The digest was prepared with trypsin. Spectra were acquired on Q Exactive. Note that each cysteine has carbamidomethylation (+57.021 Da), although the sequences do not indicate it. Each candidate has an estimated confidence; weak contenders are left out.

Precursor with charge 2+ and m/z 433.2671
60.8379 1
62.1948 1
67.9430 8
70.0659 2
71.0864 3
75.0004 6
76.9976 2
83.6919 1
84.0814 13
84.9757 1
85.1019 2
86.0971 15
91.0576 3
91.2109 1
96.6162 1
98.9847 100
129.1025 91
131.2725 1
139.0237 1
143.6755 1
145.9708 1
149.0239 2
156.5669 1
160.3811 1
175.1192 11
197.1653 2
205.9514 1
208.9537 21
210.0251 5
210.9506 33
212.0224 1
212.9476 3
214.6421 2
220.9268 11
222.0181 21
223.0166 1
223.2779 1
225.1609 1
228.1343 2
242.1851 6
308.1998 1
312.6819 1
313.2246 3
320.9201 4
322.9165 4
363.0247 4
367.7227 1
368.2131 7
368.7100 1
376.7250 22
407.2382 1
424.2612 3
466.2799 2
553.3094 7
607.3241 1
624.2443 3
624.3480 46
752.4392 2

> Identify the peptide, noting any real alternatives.
#1 LKASYKR (confidence 0.95)

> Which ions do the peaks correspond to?
175.1192 y1 | 466.2799 y3 | 553.3094 y4 | 624.3480 y5 | 312.6819 y5^2 | 752.4392 y6 | 376.7250 y6^2 | 242.1851 b2 | 313.2246 b3 | 607.3241 y5-17 | 367.7227 y6-18^2 | 368.2131 y6-17^2 | 225.1609 b2-17 | 424.2612 parent-18^2 | 84.0814 imm(K-17) | 86.0971 imm(L/I)